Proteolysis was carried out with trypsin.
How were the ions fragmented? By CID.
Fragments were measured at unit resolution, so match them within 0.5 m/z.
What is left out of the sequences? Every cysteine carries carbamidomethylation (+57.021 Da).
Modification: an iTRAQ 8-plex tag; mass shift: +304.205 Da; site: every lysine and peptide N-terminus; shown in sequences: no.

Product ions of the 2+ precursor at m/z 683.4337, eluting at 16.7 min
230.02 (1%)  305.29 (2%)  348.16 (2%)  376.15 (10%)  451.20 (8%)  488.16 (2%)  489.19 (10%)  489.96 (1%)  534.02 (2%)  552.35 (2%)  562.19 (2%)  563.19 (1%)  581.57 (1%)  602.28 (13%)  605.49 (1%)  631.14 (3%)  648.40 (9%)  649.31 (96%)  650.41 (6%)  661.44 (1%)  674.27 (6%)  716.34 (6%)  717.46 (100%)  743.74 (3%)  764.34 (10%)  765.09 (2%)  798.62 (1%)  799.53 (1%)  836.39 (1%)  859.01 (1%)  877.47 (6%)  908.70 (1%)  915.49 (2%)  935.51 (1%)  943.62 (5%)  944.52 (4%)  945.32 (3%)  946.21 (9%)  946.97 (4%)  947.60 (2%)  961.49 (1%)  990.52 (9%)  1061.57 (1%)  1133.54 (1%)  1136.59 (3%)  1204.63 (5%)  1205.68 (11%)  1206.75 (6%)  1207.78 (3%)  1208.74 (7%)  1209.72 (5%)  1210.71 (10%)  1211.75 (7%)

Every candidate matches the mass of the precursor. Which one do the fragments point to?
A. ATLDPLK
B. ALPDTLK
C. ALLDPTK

The answer is C.

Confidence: 99%
Peak identities:
a1 348.16
b1 376.15
y1 451.20
b2 489.19
y2 552.35
b3 602.28
y3 649.31
y3 isotope 650.41
parent-H2O++ 674.27
b4 717.46
y4 764.34
y5 877.47
b6 915.49
y6 990.52